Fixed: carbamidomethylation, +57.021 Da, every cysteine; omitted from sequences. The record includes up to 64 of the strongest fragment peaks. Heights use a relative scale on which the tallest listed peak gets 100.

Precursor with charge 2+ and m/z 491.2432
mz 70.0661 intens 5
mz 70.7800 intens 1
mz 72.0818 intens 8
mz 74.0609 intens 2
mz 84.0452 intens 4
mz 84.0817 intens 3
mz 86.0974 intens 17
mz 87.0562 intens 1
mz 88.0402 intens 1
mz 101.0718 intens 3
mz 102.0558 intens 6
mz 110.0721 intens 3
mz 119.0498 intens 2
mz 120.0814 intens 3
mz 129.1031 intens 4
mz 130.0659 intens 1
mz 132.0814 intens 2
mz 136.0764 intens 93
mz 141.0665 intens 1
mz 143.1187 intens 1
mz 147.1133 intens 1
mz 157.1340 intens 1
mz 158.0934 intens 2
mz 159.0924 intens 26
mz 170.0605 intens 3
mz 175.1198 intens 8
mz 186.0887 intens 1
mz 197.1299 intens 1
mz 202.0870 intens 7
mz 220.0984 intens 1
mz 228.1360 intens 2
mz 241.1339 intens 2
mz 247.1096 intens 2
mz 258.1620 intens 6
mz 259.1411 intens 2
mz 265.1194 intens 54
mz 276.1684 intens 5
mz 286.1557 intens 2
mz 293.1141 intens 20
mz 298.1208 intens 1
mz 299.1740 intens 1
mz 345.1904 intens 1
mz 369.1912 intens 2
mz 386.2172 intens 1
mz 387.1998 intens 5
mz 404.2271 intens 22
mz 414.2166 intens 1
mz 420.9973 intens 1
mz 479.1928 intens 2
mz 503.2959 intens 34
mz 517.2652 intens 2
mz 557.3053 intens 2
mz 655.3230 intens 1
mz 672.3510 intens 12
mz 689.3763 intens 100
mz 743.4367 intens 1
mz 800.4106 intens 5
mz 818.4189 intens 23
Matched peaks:
- immonium V, 72.0818
- immonium T, 74.0609
- immonium E-H2O, 84.0452
- immonium Q, 101.0718
- immonium E, 102.0558
- immonium Y, 136.0764
- y_1-NH3, 158.0934
- immonium W, 159.0924
- y_1, 175.1198
- VQ internal, 228.1360
- WV-CO internal, 258.1620
- y_2-NH3, 259.1411
- a_2, 265.1194
- y_2, 276.1684
- WV internal, 286.1557
- b_2, 293.1141
- y_5++, 345.1904
- y_3-H2O, 386.2172
- y_3-NH3, 387.1998
- y_3, 404.2271
- WVQ internal, 414.2166
- b_3, 479.1928
- y_4, 503.2959
- y_5-NH3, 672.3510
- y_5, 689.3763
- y_6-H2O, 800.4106
- y_6, 818.4189
First choice: YEWVQTR
Estimated probability: 99%
Formula: C45H64N12O13; Monoisotopic mass: 980.4716 Da; Mass error: +0.3 ppm; Intensity explained: 85%; Backbone bonds with an ion: 6 of 6; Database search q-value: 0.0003

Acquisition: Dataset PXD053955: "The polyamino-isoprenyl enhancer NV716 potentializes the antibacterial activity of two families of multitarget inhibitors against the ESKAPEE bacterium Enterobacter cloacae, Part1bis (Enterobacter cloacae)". The analysed material came from Enterobacter cloacae. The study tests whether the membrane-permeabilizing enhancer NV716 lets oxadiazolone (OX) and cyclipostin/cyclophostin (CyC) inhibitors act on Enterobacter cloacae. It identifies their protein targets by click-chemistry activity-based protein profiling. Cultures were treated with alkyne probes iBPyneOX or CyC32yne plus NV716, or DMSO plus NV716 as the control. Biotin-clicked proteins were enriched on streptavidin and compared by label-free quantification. Experimental condition: strain: ATCC 23355; material: cell lysate; extract: streptavidin enrichment of click-labelled proteins. For digestion, trypsin was used. These spectra were measured on Q Exactive Plus. The peak lists were processed by MaxQuant, which moves fragments of known charge to their 1+ m/z.